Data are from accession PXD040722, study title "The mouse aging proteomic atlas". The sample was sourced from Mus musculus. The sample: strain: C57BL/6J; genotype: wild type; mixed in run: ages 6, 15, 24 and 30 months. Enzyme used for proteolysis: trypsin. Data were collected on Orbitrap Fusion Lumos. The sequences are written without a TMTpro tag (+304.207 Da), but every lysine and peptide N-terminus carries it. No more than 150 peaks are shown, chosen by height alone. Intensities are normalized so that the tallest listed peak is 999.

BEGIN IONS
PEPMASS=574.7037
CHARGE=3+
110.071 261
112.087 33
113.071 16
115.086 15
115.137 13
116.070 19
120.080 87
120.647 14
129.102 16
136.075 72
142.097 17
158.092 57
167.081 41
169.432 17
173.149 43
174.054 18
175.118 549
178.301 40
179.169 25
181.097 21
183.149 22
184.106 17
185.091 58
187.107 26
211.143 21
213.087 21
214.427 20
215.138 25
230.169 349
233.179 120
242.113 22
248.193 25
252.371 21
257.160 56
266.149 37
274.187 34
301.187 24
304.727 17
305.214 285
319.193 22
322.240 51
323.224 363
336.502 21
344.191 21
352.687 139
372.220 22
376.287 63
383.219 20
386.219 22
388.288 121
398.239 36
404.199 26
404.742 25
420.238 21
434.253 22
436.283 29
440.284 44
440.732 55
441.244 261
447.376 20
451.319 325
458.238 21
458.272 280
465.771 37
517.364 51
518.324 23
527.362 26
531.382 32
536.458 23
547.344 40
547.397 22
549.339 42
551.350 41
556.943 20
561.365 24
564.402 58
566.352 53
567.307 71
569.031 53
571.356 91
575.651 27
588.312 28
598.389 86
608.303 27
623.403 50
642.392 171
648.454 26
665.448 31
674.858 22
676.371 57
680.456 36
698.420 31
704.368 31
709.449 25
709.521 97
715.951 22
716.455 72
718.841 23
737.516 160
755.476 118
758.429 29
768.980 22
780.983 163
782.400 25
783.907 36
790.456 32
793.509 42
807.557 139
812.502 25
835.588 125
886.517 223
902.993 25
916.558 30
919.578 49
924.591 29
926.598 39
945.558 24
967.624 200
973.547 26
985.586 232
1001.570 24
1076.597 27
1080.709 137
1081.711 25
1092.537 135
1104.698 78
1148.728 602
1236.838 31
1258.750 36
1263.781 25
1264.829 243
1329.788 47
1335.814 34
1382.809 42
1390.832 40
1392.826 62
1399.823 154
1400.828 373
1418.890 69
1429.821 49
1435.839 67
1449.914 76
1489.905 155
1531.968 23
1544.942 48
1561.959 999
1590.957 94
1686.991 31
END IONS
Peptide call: KVMLALPSVR, probability 0.99
Mods: only the fixed ones | Chemical formula: C66[13C]14H142N16[15N]4O18S | Explained intensity: 29% | Bond coverage: 8 of 9 | Organism: Mus musculus | Observed mass: 1721.089 Da | Order not shown by the fragments: P7-S8
Peak identities: y1 = 175.118, intact tag = 305.214, y4 = 458.272, y4-NH3 = 441.244, b6 = 1264.829, y9 = 985.586, y8 = 886.517, b3 = 967.624, y6 = 642.392, b1 = 737.516, b4 = 1080.709, y7 = 755.476, a1 = 709.521, y5 = 571.356, y1-NH3 = 158.092, y2-NH3 = 257.160, precursor-NH3+++ = 569.031, y2 = 274.187, immonium R-NH3 = 112.087, a6 = 1236.838, b4 M+1 = 1081.711, b8-H2O++ = 715.951, y3-NH3 = 344.191